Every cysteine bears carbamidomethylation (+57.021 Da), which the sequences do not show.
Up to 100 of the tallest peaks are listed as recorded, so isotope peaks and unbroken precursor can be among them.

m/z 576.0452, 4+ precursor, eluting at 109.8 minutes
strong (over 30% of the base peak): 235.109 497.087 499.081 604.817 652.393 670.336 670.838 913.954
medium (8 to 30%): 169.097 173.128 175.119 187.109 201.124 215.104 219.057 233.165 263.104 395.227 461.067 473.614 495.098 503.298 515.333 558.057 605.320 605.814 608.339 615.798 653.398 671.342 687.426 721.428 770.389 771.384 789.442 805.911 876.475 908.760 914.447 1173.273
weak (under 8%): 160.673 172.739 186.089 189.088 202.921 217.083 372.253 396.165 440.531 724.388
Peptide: VDFLSEASIMGQFSHHNIIR
ID confidence: 99%
Modified residues: none
Theoretical neutral mass: 2300.1372 Da
Mass error: +6.3 ppm
Backbone bonds with an ion: 11 of 19
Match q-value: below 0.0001
Protein match: Ephrin type-A receptor 2 (Epha2, Q03145)
Position in protein: 659-678
Neutral mass: 2300.152 Da
Order taken from the database: V1-D2, F3-L4, S5-E6, S8-I9, G11-F13, N17-I19
Peaks accounted for:
int. LS-CO 173.128
y1 175.119
int. GQ 186.089
a2 187.109
int. SE-CO 189.088
int. LS 201.124
b2 215.104
int. SE 217.083
int. FS 235.109
int. DF 263.104
y6++ 395.227
y4 515.333
y10++ 604.817
y10++ iso1 605.320
y5 652.393
y5 iso1 653.398
y11++ 670.336
y11++ iso1 670.838
y11++ iso2 671.342
y13++ 770.389
y6 789.442
y14++ 805.911
y7 876.475
y16++ 913.954

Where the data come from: This sample is of Mus musculus origin. Enzyme used for proteolysis: trypsin. The fragmentation method was HCD, and the measurements were made on Q Exactive.